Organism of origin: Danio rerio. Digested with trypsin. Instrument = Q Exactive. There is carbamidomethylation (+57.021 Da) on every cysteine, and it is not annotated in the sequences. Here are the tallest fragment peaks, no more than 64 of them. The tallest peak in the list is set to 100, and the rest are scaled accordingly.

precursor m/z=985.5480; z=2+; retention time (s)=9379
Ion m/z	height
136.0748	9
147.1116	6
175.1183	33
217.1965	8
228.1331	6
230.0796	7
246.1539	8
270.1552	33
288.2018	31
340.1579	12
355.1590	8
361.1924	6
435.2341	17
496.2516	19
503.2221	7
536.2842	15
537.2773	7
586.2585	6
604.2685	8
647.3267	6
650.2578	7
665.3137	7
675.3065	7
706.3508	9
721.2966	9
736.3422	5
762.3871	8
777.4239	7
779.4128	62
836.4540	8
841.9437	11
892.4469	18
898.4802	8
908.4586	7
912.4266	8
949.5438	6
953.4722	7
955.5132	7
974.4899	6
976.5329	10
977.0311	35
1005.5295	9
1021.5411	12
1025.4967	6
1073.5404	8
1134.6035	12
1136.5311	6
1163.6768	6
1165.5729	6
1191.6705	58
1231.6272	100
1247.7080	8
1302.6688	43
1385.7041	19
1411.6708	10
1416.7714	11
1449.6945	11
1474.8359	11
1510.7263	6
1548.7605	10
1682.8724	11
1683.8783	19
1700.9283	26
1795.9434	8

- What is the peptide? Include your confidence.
  (+42.01)-ARPEQVLLLEPQHELR
Probability: 99%

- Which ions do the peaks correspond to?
  * 175.1183 = y1
* 228.1331 = internal QV
* 270.1552 = b2
* 288.2018 = y2
* 355.1590 = internal PEQ
* 496.2516 = b4
* 537.2773 = y4-NH3
* 706.3508 = b6-NH3
* 762.3871 = y6-NH3
* 777.4239 = b13²⁺
* 779.4128 = y6
* 836.4540 = b7
* 841.9437 = b14²⁺
* 898.4802 = b15²⁺
* 908.4586 = y7
* 949.5438 = b8
* 976.5329 = parent-H2O²⁺
* 977.0311 = parent-NH3²⁺
* 1021.5411 = y8
* 1163.6768 = a10
* 1191.6705 = b10
* 1247.7080 = y10
* 1416.7714 = b12
* 1474.8359 = y12
* 1682.8724 = b14
* 1683.8783 = b14 iso1
* 1700.9283 = y14
Likely co-fragmented peptide: AGTGAYM(+15.99)APEILNETPYR (2+, m/z 985.47): y3 435.2341, y4 536.2842, y7 892.4469, y8 1005.5295, y10 1231.6272, y11 1302.6688, y12 1449.6945